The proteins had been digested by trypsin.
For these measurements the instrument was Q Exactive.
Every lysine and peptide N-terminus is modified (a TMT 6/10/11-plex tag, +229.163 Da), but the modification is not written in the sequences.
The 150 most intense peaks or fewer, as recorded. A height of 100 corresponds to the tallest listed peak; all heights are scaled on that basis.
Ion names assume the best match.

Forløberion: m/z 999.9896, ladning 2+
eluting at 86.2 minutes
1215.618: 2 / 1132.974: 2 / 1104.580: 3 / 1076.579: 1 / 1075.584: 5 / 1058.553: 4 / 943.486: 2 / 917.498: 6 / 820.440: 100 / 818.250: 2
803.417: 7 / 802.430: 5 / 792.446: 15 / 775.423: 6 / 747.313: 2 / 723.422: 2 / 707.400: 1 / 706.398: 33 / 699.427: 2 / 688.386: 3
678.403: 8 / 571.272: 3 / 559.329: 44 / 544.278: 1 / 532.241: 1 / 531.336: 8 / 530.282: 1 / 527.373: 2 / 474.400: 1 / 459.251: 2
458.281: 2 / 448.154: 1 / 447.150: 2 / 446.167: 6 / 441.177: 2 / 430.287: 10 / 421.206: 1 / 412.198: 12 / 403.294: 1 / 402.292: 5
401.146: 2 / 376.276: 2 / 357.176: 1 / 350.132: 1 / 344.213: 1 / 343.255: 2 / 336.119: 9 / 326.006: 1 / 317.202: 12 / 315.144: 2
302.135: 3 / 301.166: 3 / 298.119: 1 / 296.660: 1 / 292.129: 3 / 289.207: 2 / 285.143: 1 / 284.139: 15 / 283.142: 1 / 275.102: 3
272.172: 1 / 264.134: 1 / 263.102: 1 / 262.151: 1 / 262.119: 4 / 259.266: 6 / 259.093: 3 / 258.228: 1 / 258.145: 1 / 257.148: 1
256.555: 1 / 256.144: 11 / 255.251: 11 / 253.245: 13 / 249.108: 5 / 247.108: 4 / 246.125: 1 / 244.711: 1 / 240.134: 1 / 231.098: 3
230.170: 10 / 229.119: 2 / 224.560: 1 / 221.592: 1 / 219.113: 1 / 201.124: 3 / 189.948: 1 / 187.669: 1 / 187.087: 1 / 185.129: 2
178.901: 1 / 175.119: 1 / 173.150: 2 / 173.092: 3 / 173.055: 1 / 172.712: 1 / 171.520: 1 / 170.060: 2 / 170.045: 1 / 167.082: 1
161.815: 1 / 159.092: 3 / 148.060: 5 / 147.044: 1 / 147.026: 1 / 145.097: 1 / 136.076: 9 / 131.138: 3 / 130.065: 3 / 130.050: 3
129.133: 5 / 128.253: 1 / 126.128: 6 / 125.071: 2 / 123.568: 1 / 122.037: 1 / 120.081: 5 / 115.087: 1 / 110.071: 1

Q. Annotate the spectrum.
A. y(1) at 148.06, y(2) at 249.11, b(1) at 317.20, b(2) at 430.29, b(3) at 559.33, b(4) at 706.40, b(5) at 820.44, b(6) at 917.50, y(1)-18 at 130.05, y(2)-18 at 231.10, y(3)-18 at 302.14, b(4)-18 at 688.39, b(5)-18 at 802.43, b(5)-17 at 803.42, a(1) at 289.21, a(2) at 402.29, a(3) at 531.34, a(4) at 678.40, a(5) at 792.45, int AT-28 at 145.10, int GD at 173.06, int AT at 173.09, int LA at 185.13, int DL-28 at 201.12, int DL at 229.12, int PW-28 at 256.14, int FN at 262.12, int QY-28 at 264.13, int PW at 284.14, int QY at 292.13, int WQ at 315.14, int YGD at 336.12, int GDLA at 357.18, int PWQ at 412.20, int PWQYGD at 747.31, imm(F) at 120.08, imm(Y) at 136.08, imm(W) at 159.09, cleaved tag at 230.17, reporter at 126.13, reporter at 129.13, reporter at 131.14, int PW-28 13C at 257.15, int PW 13C at 285.14, a(2) 13C at 403.29, b(4) 13C at 707.40

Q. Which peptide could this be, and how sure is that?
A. SIEFNPWQYGDLATE, very strong, 99%

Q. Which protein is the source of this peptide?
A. Oxysterol-binding protein- protein 3C (KIW84_075905, A0A9D4VV22, Pisum sativum), residues 466 to 480.

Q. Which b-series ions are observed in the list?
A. b1, b2, b3, b4, b5 and b6.